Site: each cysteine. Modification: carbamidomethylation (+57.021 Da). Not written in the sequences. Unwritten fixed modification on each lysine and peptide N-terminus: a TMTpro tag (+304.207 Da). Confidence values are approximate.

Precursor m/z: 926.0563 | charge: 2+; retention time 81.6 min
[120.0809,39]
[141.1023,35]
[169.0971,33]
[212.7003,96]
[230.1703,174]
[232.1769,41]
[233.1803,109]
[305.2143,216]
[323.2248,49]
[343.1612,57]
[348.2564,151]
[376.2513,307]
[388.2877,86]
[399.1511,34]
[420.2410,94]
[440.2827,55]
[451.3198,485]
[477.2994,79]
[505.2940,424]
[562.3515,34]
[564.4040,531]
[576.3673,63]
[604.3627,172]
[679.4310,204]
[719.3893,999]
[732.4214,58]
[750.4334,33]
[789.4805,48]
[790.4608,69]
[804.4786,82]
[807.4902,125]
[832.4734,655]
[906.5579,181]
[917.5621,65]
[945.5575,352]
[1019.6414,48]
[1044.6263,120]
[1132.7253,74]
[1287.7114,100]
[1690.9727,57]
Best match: AEVDLIVQDLK, almost certain, 99%
Modified residues: only the fixed ones | Elemental formula: C71[13C]14H145N15[15N]4O25 | Error: -1.6 ppm | Share of listed intensity explained: 84% | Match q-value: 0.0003 | Protein: Selenocysteine lyase (Scly, Q68FT9) | Precursor neutral mass: 1850.098 Da | Residues whose order the peaks leave open: none
Peak identities: 451.32 [y1]; 564.40 [y2]; 679.43 [y3]; 807.49 [y4]; 906.56 [y5]; 1019.64 [y6]; 1132.73 [y7]; 376.25 [b1]; 505.29 [b2]; 604.36 [b3]; 719.39 [b4]; 832.47 [b5]; 945.56 [b6]; 1044.63 [b7]; 1287.71 [b9]; 789.48 [y4-18]; 790.46 [y4-17]; 348.26 [a1]; 477.30 [a2]; 576.37 [a3]; 804.48 [a5]; 917.56 [a6]; 343.16 [int(VQD)]; 305.21 [intact tag]

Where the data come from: The sample was sourced from Rattus norvegicus. Experimental condition: material: whole brain. Digestion was done with trypsin. Acquisition: HCD on Orbitrap Fusion.